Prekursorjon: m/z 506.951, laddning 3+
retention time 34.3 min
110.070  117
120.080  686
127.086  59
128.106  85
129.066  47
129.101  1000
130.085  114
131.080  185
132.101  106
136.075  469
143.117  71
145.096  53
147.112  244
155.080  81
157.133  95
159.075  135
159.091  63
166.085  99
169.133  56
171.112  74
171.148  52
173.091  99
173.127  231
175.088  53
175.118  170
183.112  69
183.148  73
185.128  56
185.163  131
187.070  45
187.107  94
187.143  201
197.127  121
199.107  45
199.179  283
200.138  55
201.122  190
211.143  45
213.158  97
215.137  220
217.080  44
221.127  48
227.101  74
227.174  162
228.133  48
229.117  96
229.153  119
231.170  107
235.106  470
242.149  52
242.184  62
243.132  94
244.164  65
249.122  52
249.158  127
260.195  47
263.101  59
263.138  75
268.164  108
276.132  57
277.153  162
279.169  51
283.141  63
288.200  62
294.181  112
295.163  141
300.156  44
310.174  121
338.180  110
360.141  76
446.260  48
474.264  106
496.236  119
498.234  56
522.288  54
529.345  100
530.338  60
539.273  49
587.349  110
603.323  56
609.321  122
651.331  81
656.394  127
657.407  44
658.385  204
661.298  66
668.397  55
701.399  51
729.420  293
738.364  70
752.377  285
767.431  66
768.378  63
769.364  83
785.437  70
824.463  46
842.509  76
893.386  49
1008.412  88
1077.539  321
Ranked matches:
1. VTLKPEIELGEYK	firm
Chemical formula: C70H115N15O22
Matched intensity: 27%
Cleavages seen: 9 of 12
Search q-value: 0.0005
Precursor neutral mass: 1517.831 Da
Residues the ladder does not order: V1-T2, P5-E6, G10-E11
Peak assignments:
129.101  y1-H2O
130.085  y1-NH3
136.075  Imm-Y
147.112  y1
173.127  a2
183.112  b2-H2O
201.122  b2
310.174  y2
496.236  y4
539.273  y9²⁺
603.323  y10²⁺
609.321  y5
668.397  b6
738.364  y6
1077.539  y9

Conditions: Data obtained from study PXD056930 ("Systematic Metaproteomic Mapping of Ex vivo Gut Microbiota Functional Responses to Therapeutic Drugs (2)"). Digestion protease: trypsin. Instrument and fragmentation method: Orbitrap Exploris 480, HCD.